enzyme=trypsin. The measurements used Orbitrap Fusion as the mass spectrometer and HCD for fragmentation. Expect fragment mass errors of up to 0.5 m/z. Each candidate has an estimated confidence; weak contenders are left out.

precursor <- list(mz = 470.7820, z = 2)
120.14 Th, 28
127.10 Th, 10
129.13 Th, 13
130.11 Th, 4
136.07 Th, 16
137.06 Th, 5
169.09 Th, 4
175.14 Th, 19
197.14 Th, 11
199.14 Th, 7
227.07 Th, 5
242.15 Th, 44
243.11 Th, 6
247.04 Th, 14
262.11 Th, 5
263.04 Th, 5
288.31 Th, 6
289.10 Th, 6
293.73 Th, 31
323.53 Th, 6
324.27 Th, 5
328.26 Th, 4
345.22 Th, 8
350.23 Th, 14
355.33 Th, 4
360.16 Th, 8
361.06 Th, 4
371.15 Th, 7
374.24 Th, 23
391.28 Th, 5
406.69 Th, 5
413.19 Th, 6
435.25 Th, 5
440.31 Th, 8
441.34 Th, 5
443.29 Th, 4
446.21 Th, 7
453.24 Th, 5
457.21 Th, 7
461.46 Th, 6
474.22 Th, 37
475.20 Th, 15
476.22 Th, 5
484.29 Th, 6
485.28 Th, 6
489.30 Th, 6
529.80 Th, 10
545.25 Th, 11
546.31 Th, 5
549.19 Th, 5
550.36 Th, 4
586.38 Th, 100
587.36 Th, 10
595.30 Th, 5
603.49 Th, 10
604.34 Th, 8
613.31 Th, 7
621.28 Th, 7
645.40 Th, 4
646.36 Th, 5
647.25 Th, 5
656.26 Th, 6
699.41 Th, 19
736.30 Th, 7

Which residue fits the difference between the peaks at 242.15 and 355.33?
For a gap of 113.18, the match is leucine or isoleucine (L/I), with residue mass 113.08.

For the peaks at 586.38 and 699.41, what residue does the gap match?
It works out to 113.03, which fits leucine or isoleucine (L/I) (residue mass 113.08).

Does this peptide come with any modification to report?
No.

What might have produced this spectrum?
GAILPDKAR (prob. 99%)

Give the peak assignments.
129.13: b2, 175.14: y1, 242.15: b3, 293.73: y5^2+, 350.23: y6^2+, 355.33: b4, 374.24: y3, 489.30: y4, 586.38: y5, 587.36: y5 isotope, 699.41: y6

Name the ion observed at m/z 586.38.
What appears at m/z 586.38 is y5, namely the last 5 residues (PDKAR), charge 1+.

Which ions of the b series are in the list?
b2, b3 and b4.